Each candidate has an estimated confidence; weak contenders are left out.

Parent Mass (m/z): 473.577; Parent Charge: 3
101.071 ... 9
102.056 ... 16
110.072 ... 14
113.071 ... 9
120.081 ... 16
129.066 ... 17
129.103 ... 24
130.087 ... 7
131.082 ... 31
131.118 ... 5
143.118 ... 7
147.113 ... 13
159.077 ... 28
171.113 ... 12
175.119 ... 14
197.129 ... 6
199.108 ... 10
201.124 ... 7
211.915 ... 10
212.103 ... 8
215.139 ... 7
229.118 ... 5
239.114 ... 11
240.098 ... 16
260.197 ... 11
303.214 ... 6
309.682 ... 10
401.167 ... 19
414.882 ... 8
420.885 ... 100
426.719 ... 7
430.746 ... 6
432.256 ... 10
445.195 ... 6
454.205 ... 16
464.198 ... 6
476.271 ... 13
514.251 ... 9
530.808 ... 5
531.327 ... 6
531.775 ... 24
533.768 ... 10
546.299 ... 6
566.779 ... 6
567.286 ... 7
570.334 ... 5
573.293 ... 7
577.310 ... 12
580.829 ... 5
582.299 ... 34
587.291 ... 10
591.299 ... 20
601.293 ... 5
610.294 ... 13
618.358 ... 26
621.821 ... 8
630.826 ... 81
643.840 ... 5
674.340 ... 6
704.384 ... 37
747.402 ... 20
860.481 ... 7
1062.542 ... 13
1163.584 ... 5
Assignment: ASPTSDIESVERK
Reliability: 99%
PTMs: none | Molecular formula: C58H99N17O24 | Calculated monoisotopic mass: 1417.7049 Da | Backbone bonds with an ion: 11 of 12 | Taxon: Homo sapiens | Residues whose order the peaks leave open: S5-D6
Peak assignments: 102.056 imm E; 129.103 y1-H2O; 130.087 y1-NH3; 131.082 a2; 147.113 y1; 159.077 b2; 303.214 y2; 309.682 y5 2+; 401.167 internal PTSD; 420.885 y11 3+; 430.746 y7 2+; 432.256 y3; 445.195 internal SDIE; 514.251 internal PTSDI; 531.327 y4; 531.775 y9 2+; 573.293 y10-H2O 2+; 582.299 y10 2+; 618.358 y5; 621.821 y11-H2O 2+; 630.826 y11 2+; 674.340 y12 2+; 747.402 y6; 860.481 y7; 1062.542 y9; 1163.584 y10

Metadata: The sample comes from Homo sapiens. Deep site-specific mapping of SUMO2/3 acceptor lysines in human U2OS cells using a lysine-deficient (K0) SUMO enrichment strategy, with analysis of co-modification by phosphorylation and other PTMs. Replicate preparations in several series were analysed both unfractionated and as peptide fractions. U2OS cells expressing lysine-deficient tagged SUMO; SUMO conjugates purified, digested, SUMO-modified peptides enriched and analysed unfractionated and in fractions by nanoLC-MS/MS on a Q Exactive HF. Sample conditions: strain: U2OS; material: cells; method: Q Exactive HF. Protein digestion was performed with trypsin. The spectra were recorded with HCD fragmentation.